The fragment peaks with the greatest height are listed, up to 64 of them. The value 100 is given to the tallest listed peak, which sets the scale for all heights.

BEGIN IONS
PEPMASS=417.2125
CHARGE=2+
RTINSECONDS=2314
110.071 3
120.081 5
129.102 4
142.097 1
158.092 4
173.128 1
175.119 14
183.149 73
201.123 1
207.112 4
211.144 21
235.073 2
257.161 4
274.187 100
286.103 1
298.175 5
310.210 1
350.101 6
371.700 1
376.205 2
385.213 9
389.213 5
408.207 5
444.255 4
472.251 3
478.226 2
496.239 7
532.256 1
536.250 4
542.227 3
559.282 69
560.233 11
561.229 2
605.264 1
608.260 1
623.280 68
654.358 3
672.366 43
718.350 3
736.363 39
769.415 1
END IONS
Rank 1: PLSM[Oxidation]DVR
Posterior probability: 99%
Formula: C34H60N10O12S
Calculated mass: 832.4113 Da
Precursor mass error: -1.0 ppm
Explained intensity: 93%
Backbone bonds with an ion: 6 of 6
Species: Homo sapiens
Neutral mass: 832.410 Da
Residues whose order the peaks leave open: none
Fragment annotation:
- 274.187: y2
- 183.149: a2
- 559.282: y5-64
- 623.280: y5
- 672.366: y6-64
- 736.363: y6
- 211.144: b2
- 175.119: y1
- 560.233: b5
- 385.213: parent-64^2
- 496.239: b5-64
- 350.101: internal SM[Oxidation]D
- 298.175: b3
- 408.207: parent-18^2
- 389.213: y3
- 257.161: y2-17
- 158.092: y1-17
- 536.250: y4
- 542.227: b5-18
- 472.251: y4-64
- 718.350: y6-18
- 235.073: internal SM[Oxidation]
- 605.264: y5-18
- 201.123: internal LS
- 173.128: internal LS-28

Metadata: The analysed material came from Homo sapiens. Spectra were acquired by HCD fragmentation.